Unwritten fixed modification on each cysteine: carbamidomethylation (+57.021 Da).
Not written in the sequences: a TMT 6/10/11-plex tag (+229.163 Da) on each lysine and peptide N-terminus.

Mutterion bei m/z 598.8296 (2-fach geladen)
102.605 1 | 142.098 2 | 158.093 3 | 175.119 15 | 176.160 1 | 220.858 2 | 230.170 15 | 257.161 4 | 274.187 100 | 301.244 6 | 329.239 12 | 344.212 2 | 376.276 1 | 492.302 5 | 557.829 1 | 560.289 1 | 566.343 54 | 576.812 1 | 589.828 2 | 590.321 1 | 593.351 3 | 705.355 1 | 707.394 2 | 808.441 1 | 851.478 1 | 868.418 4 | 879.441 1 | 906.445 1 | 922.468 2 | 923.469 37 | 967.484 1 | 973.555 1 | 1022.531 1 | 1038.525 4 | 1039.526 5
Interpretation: VYTNTDVR, probability 99%
Mods: only the fixed ones
Theoretical neutral mass: 1195.6400 Da
Mass error: +3.9 ppm
Explained intensity: 72%
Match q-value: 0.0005
Protein's organism: Oceanidesulfovibrio marinus
Neutral mass: 1195.645 Da
Explained peaks: 274.19 (y2), 923.47 (b6), 175.12 (y1), 230.17 (intact tag), 329.24 (b1), 301.24 (a1), 492.30 (b2), 868.42 (y7), 257.16 (y2-NH3), 158.09 (y1-NH3), 593.35 (b3), 707.39 (b4), 589.83 (parent-H2O(2+)), 906.45 (b6-NH3), 1022.53 (b7), 808.44 (b5), 705.36 (y6)

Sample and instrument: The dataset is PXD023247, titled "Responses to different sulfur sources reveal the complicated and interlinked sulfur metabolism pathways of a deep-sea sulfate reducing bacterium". Sample from Oceanidesulfovibrio marinus. Sample conditions: run type: fraction series; strain: CS1; material: cells. Digestion: trypsin. MS instrument: Q Exactive Plus | fragmentation: HCD.